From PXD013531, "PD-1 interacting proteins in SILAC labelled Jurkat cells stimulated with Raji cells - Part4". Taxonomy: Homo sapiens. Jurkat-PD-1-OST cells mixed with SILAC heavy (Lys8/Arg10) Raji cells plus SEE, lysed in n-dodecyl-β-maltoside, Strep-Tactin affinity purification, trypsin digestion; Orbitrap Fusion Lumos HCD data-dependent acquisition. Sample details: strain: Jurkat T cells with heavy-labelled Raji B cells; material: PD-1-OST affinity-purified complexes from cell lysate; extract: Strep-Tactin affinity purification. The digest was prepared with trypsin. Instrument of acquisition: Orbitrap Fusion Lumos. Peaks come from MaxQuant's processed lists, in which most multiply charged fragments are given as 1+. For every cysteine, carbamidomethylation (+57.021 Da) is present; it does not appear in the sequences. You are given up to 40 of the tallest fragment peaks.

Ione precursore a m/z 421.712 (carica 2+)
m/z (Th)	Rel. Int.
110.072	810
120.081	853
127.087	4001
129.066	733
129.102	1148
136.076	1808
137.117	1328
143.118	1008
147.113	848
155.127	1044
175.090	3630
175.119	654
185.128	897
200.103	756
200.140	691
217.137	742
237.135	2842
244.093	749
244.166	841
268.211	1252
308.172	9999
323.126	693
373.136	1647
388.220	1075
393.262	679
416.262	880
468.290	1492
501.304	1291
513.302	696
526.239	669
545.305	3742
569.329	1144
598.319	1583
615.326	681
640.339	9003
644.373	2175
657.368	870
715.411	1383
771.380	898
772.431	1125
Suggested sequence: AMGDAEIK(+8) 0.99
Monoisotopic mass: 841.4095 Da
Intensity explained: 31%
Bond coverage: 5 of 7
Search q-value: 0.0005
From protein: Coatomer subunit beta' (COPB2, P35606)
Protein positions: 329-336
Taxon: Homo sapiens
Neutral mass: 841.409 Da
Residues whose order the peaks leave open: G3-D4, A5-E6
Marked peaks: y6 (640.339) | a2 (175.090) | internal GDAE (373.136) | y4 (468.290) | y1-H2O (137.117) | y2 (268.211) | y1 (155.127) | y7 (771.380) | internal GDA (244.093)